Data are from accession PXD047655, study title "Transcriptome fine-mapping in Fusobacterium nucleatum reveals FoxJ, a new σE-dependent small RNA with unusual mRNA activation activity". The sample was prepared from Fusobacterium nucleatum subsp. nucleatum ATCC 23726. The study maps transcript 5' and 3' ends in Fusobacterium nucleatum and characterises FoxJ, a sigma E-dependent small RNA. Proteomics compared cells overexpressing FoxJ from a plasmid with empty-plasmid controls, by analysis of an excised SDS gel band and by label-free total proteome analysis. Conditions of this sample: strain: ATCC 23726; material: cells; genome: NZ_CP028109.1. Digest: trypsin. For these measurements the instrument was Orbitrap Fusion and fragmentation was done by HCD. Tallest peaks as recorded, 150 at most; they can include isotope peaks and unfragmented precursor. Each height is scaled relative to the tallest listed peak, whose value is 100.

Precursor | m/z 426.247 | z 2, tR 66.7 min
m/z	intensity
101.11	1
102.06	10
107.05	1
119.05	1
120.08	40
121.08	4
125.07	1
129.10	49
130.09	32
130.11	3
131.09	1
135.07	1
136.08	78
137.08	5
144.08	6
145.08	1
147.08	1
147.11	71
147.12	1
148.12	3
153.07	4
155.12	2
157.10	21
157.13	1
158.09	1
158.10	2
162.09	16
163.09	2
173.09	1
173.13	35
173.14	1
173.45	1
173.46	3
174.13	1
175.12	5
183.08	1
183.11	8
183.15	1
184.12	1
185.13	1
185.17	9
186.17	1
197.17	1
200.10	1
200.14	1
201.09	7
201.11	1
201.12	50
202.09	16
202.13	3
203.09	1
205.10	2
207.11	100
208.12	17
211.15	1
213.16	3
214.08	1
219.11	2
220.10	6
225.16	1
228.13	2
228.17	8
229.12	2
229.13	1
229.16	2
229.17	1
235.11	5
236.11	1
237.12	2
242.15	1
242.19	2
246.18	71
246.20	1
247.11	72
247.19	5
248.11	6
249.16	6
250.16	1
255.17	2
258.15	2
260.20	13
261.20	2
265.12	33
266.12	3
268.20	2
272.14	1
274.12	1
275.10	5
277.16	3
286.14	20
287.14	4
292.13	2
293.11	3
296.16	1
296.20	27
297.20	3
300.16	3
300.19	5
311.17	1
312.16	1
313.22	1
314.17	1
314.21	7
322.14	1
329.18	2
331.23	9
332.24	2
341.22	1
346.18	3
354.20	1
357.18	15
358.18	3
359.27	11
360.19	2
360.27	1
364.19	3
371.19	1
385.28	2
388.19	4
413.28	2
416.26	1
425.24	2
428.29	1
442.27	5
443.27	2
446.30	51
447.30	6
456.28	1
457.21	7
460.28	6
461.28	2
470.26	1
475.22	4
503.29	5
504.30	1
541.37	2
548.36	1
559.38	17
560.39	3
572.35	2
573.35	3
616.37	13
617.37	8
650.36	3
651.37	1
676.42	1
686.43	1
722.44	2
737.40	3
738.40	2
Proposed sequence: EYLSIVK [0.99]
Modifications: none
Molecular formula: C40H66N8O12
Calculated monoisotopic mass: 850.4800 Da
Bond coverage: 6 of 6
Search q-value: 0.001
Protein: Lipoprotein (HMPREF0397_1166, D5RD81)
Taxon: Fusobacterium nucleatum
Precursor neutral mass: 850.479 Da
Residues the ladder does not order: none
Assigned peaks:
Imm-K 101.11
a_1+ 102.06
y_1-H2O+ 129.10
y_1-NH3+ 130.09
y_1-H2O+ isotope 130.11
y_1-NH3+ isotope 131.09
Imm-Y 136.08
Imm-Y isotope 137.08
y_1+ 147.11
y_1+ isotope 148.12
y_2-H2O+ 228.17
y_2-NH3+ 229.16
y_2+ 246.18
y_2+ isotope 247.19
a_2+ 265.12
a_2+ isotope 266.12
b_2-H2O+ 275.10
b_2+ 293.11
int LSI-H2O 296.20
int LSI-H2O isotope 297.20
int SIV 300.19
int LSI 314.21
int YLS-H2O 346.18
y_3+ 359.27
y_3+ isotope 360.27
int YLS 364.19
b_3-H2O+ 388.19
int LSIV 413.28
y_4-H2O+ 428.29
y_4+ 446.30
y_4+ isotope 447.30
b_4-H2O+ 475.22
y_5-H2O+ 541.37
y_5+ 559.38
y_5+ isotope 560.39
y_6+ 722.44
Probably mixed in: SFGVEALK, charge 2, m/z 425.74; its peaks: b_2+ 235.11, y_2+ 260.20, b_3+ 292.13, y_3+ 331.23, y_4+ 460.28, y_6+ 616.37